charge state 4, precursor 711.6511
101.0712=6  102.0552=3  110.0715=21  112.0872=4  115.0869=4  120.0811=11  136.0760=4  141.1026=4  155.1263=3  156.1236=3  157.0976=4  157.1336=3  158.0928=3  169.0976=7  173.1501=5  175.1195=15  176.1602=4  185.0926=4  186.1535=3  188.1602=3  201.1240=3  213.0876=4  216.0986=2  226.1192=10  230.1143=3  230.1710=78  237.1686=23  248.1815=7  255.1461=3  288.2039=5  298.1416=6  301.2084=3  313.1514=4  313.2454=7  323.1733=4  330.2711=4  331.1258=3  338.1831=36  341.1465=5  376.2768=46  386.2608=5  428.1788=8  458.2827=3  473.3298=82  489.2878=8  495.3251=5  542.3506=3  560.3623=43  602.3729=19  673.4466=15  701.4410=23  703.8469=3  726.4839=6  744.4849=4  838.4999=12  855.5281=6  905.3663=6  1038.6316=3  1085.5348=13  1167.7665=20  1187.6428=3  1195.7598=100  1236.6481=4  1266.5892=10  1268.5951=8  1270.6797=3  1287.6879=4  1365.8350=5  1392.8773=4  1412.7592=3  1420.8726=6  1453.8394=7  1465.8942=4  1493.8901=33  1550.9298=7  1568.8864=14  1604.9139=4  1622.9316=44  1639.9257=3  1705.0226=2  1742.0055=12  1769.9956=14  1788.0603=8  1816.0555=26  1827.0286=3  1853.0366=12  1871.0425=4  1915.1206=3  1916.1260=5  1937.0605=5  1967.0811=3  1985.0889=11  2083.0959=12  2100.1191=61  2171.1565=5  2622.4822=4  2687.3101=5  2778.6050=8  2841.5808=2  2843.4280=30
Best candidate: [+229.1629]-ASTLVHK[+229.1629]PQSDFTNDALSPK[+229.1629] (confidence 99%)
Calculated mass: 2842.5797 Da | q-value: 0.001 | Protein match: Histone-lysine N-methyltransferase, H3 lysine-36 specific (NSD1, Q96L73) | Position in protein: 735-754 | Taxon: Homo sapiens | Neutral mass: 2842.575 Da | Order not fixed by the main ion series: S2-T3, P8-Q9, S10-D11
Interpreted peaks:
| m/z | ion |
|---|---|
| 376.2768 | y1+ |
| 473.3298 | y2+ |
| 237.1686 | y2++ |
| 560.3623 | y3+ |
| 673.4466 | y4+ |
| 744.4849 | y5+ |
| 301.2084 | b1+ |
| 489.2878 | b3+ |
| 602.3729 | b4+ |
| 701.4410 | b5+ |
| 838.4999 | b6+ |
| 1195.7598 | b7+ |
| 1420.8726 | b9+ |
| 1622.9316 | b11+ |
| 1769.9956 | b12+ |
| 1871.0425 | b13+ |
| 1985.0889 | b14+ |
| 2100.1191 | b15+ |
| 2171.1565 | b16+ |
| 542.3506 | y3-H2O+ |
| 1604.9139 | b11-H2O+ |
| 1853.0366 | b13-H2O+ |
| 1967.0811 | b14-H2O+ |
| 2083.0959 | b15-NH3+ |
| 1167.7665 | a7+ |
| 1392.8773 | a9+ |
| 1742.0055 | a12+ |
| 157.0976 | SP-CO internal |
| 185.0926 | SP internal |
| 201.1240 | LS internal |
| 216.0986 | QS internal |
| 226.1192 | PQ internal |
| 313.1514 | PQS internal |
| 331.1258 | QSD internal |
| 428.1788 | PQSD internal |
| 495.3251 | HK[+229.1629] internal |
| 101.0712 | imm(Q) |
| 110.0715 | imm(H) |
| 120.0811 | imm(F) |
| 230.1710 | tag ion |

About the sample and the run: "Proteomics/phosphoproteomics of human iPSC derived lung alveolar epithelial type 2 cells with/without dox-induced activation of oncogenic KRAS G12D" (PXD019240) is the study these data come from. The sample material stems from Homo sapiens. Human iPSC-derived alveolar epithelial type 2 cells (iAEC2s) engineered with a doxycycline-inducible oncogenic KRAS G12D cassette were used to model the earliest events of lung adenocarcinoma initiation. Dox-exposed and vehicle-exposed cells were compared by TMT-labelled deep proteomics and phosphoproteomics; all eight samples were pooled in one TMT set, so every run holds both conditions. Conditions of this sample: strain: iPSC line with NKX2-1 GFP and SFTPC tdTomato reporters; material: iPSC-derived alveolar epithelial type 2 cells; genotype: doxycycline-inducible KRAS G12D in AAVS1; extract: whole proteome; tmt mix: doxycycline vs vehicle. The proteins were cleaved with trypsin. Source instrument: Q Exactive HF-X. The software merged each recognised isotope cluster into one peak at charge 1.